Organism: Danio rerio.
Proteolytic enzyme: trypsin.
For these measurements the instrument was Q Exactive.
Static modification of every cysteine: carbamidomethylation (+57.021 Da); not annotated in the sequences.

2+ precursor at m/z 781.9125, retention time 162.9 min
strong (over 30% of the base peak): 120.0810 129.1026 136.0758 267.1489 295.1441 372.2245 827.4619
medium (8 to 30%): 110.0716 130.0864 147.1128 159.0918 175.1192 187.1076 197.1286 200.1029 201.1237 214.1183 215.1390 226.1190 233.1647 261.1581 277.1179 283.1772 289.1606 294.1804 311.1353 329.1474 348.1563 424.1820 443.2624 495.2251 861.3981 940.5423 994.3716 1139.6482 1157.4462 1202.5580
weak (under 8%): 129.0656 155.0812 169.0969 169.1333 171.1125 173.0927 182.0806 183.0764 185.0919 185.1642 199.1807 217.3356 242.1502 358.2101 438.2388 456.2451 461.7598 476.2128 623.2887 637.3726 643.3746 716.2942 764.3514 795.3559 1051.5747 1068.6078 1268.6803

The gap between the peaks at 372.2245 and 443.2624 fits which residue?
The observed gap, 71.0379, agrees with the residue mass of alanine (A), 71.0371.

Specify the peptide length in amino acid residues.
15 residues long.

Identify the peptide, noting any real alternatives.
- FFEAQLPSSLAPGAK	very high

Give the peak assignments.
y9: 827.4619
y4: 372.2245
imm(F): 120.0810
a2: 267.1489
b2: 295.1441
y1-H2O: 129.1026
y1: 147.1128
y10: 940.5423
b3: 424.1820
internal FE: 277.1179
y5: 443.2624
internal AQ: 200.1029
internal EAQ: 329.1474
y2-NH3: 201.1237
y1-NH3: 130.0864
b4: 495.2251
y12: 1139.6482
internal EAQ-H2O: 311.1353
internal FEA: 348.1563
internal APG: 226.1190
internal PSSLA: 456.2451
internal GA: 129.0656
internal QL: 242.1502
y11: 1068.6078
y11-NH3: 1051.5747
internal AP: 169.0969
y13: 1268.6803
y7: 643.3746
internal PS: 185.0919
b5: 623.2887
internal PG: 155.0812
internal FEAQ: 476.2128

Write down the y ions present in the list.
y1, y4, y5, y7, y9, y10, y11, y12 and y13.

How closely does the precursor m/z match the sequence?
The computed m/z is 781.9143; the error is therefore -2.3 ppm.

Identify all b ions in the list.
b2, b3, b4 and b5.